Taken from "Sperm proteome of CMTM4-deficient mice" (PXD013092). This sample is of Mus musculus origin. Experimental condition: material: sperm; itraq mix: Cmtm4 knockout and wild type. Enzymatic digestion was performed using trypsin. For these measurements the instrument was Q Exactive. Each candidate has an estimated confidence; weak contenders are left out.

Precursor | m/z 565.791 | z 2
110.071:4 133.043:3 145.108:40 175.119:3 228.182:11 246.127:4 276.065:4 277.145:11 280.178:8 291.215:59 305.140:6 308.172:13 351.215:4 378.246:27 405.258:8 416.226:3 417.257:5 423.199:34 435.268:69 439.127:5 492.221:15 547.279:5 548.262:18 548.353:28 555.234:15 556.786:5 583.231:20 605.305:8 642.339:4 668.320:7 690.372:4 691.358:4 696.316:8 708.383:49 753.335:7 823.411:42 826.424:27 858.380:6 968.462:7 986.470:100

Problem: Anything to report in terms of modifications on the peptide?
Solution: Yes. Modification list: an iTRAQ 4-plex tag on the N-terminus, carbamidomethylation on C3 and an iTRAQ 4-plex tag on K7.

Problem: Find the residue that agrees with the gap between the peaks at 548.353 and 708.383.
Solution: Taking the difference yields 160.030, in agreement with cysteine (C) with carbamidomethylation, residue mass 160.031.

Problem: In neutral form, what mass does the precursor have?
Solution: Evaluating 2 × (m/z − 1.00728) gives 1129.567 Da.

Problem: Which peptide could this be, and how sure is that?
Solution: [+144.1021]-YDC[+57.0215]LGSK[+144.1021]
Reliability: almost certain

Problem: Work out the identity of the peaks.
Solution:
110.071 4 ?
133.043 3 C(cam) immonium
145.108 40 tag ion
175.119 3 ?
228.182 11 ?
246.127 4 ?
276.065 4 int. DC[+57.0215]
277.145 11 ?
280.178 8 a1
291.215 59 y1
305.140 6 ?
308.172 13 b1
351.215 4 ?
378.246 27 y2
405.258 8 ?
416.226 3 ?
417.257 5 y3-18
423.199 34 b2
435.268 69 y3
439.127 5 ?
492.221 15 ?
547.279 5 ?
548.262 18 ?
548.353 28 y4
555.234 15 a3
556.786 5 precursor-18^2+
583.231 20 b3
605.305 8 ?
642.339 4 ?
668.320 7 a4
690.372 4 y5-18
691.358 4 y5-17
696.316 8 b4
708.383 49 y5
753.335 7 b5
823.411 42 y6
826.424 27 ?
858.380 6 ?
968.462 7 ?
986.470 100 ?

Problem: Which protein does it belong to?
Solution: Outer dense fiber protein 1 (Odf1, Q61999), residues 144 to 150.

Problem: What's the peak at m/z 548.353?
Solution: The signal at m/z 548.353 corresponds to y4, namely the last 4 residues (LGSK), charge 1+.

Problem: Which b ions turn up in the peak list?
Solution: b1, b2, b3, b4 and b5.

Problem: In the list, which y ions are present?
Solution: y1, y2, y3, y4, y5 and y6.